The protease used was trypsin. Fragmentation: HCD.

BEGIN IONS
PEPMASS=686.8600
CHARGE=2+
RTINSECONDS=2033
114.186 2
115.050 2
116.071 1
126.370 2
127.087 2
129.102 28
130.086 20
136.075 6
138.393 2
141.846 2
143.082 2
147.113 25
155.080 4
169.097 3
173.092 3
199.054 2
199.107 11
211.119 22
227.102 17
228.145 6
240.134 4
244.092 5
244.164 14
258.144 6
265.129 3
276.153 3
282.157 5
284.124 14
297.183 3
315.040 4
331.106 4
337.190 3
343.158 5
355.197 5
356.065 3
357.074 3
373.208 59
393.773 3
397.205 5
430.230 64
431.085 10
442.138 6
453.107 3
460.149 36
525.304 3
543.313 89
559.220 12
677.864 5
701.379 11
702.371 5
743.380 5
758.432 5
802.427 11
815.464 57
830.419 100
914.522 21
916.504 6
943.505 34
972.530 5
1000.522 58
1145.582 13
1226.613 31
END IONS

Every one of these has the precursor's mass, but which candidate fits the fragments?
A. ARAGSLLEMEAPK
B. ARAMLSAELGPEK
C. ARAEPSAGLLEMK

ARAMLSAELGPEK, labeled B.

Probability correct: 0.90
Identified fragments:
m/z 127.087: int GP-CO
m/z 129.102: y1-H2O
m/z 130.086: y1-NH3
m/z 147.113: y1
m/z 155.080: int GP
m/z 199.107: int PE-CO
m/z 211.119: b2-NH3
m/z 227.102: int PE
m/z 228.145: b2
m/z 258.144: y2-H2O
m/z 276.153: y2
m/z 282.157: b3-NH3
m/z 284.124: int GPE
m/z 355.197: y3-H2O
m/z 373.208: y3
m/z 397.205: int ELGP
m/z 430.230: b4
m/z 525.304: b5-H2O
m/z 543.313: b5
m/z 677.864: prec-H2O^2
m/z 701.379: b7
m/z 743.380: y7
m/z 802.427: a8
m/z 830.419: b8
m/z 943.505: b9
m/z 972.530: a10
m/z 1000.522: b10
m/z 1145.582: y11
m/z 1226.613: b12